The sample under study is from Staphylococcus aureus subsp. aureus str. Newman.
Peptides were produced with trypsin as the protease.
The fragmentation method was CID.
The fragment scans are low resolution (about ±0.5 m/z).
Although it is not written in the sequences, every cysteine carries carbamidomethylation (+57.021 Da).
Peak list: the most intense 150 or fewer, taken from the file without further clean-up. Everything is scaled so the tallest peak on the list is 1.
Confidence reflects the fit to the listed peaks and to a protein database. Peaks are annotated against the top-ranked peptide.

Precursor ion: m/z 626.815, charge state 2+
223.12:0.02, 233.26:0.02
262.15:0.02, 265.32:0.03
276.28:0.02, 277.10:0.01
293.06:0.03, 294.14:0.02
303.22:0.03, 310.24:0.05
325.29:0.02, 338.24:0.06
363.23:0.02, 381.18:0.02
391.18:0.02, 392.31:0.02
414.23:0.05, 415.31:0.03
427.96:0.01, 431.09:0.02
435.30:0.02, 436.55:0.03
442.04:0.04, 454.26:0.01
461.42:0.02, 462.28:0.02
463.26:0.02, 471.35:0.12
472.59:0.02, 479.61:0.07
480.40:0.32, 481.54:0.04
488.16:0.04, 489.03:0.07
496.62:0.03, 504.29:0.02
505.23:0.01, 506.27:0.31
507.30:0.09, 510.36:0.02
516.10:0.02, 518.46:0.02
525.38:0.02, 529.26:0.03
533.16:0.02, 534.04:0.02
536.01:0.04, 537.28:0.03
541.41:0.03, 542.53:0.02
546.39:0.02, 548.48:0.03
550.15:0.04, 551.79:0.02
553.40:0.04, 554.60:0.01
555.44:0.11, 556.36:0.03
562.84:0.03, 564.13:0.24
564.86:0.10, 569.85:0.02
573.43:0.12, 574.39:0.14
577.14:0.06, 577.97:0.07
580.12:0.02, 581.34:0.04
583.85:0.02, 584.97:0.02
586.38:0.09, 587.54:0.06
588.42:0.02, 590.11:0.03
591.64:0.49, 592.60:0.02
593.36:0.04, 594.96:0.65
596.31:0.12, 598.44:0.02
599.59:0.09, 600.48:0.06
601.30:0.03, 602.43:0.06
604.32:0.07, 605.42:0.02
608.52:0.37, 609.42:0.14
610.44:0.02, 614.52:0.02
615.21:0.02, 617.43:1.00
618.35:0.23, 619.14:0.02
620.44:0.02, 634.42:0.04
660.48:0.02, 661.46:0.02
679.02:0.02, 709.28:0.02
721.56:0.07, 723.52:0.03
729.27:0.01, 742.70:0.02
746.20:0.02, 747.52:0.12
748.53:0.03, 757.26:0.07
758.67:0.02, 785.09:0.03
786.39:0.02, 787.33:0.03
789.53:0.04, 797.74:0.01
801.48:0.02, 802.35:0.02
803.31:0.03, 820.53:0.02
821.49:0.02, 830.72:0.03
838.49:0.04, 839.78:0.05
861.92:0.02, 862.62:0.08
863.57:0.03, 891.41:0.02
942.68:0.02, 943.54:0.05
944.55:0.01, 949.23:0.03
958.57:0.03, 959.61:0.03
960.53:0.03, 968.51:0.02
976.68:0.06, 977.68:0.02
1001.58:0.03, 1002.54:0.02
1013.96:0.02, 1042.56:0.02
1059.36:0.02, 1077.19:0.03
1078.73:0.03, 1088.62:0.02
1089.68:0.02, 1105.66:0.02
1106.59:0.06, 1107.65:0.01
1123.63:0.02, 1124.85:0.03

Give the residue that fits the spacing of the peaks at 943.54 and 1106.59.
Difference 163.05, in line with tyrosine (Y) (residue mass 163.06).

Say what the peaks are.
310.24 -> y2+, 391.18 -> b3+, 488.16 -> b4-H2O+, 506.27 -> b4+, 507.30 -> b4+ 13C, 634.42 -> y5+, 747.52 -> y6+, 748.53 -> y6+ 13C, 862.62 -> y7+, 863.57 -> y7+ 13C, 943.54 -> b8+, 944.55 -> b8+ 13C, 959.61 -> y8-NH3+, 960.53 -> y8-NH3+ 13C, 976.68 -> y8+, 977.68 -> y8+ 13C, 1106.59 -> b9+, 1107.65 -> b9+ 13C

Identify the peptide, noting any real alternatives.
M[Oxidation]ENDIKPVYK
Confidence in the match: 99%

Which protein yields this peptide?
Carbamoyl phosphate synthase large chain (carB, A6QGA4), residues 511 to 520.

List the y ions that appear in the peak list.
y2, y5, y6, y7 and y8.

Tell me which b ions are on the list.
b3, b4, b8 and b9.

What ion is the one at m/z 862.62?
That's y7+ at m/z 862.62, in other words the last 7 residues (DIKPVYK), charge 1+.